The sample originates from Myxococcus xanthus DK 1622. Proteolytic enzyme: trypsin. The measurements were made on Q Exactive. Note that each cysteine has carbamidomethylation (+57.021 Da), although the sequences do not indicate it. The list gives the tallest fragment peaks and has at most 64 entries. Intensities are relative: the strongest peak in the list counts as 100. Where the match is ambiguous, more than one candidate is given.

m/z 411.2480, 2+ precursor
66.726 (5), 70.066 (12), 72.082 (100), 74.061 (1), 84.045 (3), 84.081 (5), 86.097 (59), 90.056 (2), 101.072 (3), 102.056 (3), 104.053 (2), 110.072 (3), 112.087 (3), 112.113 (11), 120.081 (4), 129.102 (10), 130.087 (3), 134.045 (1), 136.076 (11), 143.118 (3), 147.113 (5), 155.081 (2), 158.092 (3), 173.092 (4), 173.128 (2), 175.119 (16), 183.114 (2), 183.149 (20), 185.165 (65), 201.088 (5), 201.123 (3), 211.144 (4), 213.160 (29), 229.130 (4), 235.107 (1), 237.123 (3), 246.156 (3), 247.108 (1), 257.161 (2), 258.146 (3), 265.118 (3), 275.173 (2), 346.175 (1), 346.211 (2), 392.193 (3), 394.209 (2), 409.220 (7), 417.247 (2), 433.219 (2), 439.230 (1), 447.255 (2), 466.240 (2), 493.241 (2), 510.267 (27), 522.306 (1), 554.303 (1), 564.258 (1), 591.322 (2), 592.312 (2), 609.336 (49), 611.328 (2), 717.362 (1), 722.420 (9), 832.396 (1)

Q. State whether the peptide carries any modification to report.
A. No, there is none to report.

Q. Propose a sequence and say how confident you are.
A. VLVTYAR
How sure: 99%
Alternatives: none

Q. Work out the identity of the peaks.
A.
175.12,y1
246.16,y2
409.22,y3
510.27,y4
609.34,y5
722.42,y6
213.16,b2
158.09,y1-NH3
229.13,y2-NH3
392.19,y3-NH3
493.24,y4-NH3
591.32,y5-H2O
592.31,y5-NH3
185.17,a2
173.13,internal-VT-CO
183.11,internal-VT-H2O
201.12,internal-VT
235.11,internal-YA
237.12,internal-TY-CO
247.11,internal-TY-H2O
265.12,internal-TY
72.08,imm V
74.06,imm T
86.10,imm L/I
112.09,imm R-NH3
136.08,imm Y